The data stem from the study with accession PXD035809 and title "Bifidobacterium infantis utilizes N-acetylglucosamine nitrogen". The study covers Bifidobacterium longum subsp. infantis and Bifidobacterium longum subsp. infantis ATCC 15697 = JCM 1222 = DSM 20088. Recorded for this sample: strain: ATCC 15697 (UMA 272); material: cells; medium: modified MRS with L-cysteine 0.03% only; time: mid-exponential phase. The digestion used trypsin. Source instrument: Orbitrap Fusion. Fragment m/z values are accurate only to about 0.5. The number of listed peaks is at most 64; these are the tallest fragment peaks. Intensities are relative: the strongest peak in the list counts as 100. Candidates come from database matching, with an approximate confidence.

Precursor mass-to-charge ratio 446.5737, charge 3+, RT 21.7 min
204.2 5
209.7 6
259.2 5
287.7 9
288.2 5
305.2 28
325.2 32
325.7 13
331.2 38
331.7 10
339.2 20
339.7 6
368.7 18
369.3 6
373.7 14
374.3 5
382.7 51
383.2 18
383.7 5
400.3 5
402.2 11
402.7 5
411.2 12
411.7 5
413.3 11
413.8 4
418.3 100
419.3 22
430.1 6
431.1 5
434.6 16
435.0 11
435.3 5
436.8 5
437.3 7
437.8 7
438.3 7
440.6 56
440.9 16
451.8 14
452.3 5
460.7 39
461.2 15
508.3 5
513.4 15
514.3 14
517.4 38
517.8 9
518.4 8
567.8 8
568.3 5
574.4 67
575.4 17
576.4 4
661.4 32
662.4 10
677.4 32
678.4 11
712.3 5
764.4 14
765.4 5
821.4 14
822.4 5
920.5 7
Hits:
1) IRDEYSGVLTGK 99%
Modifications: none
Calculated monoisotopic mass: 1336.6987 Da
Explained intensity: 69%
Bond coverage: 6 of 11
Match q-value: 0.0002
Protein: Glutamate dehydrogenase (Blon_0011, B7GSG9)
Position in protein: 186-197
Species: Bifidobacterium longum
Observed mass: 1336.699 Da
Order not fixed by the main ion series: I1-Y5, G11-K12
Assignments: y2+ at 204.2 | y3+ at 305.2 | y4+ at 418.3 | y4++ at 209.7 | y5+ at 517.4 | y5++ at 259.2 | y6+ at 574.4 | y6++ at 287.7 | y7+ at 661.4 | y7++ at 331.2 | b5+ at 677.4 | b5++ at 339.2 | b6+ at 764.4 | b6++ at 382.7 | b7+ at 821.4 | b7++ at 411.2 | b8+ at 920.5 | b8++ at 460.7 | b10++ at 567.8 | y4-H2O+ at 400.3 | b6-H2O++ at 373.7 | b7-H2O++ at 402.2 | b8-H2O++ at 451.8 | b9-H2O++ at 508.3 | p-H2O+++ at 440.6 | y4+ M+1 at 419.3 | y6+ M+1 at 575.4 | y7+ M+1 at 662.4 | b5+ M+1 at 678.4 | b6+ M+1 at 765.4 | b7+ M+1 at 822.4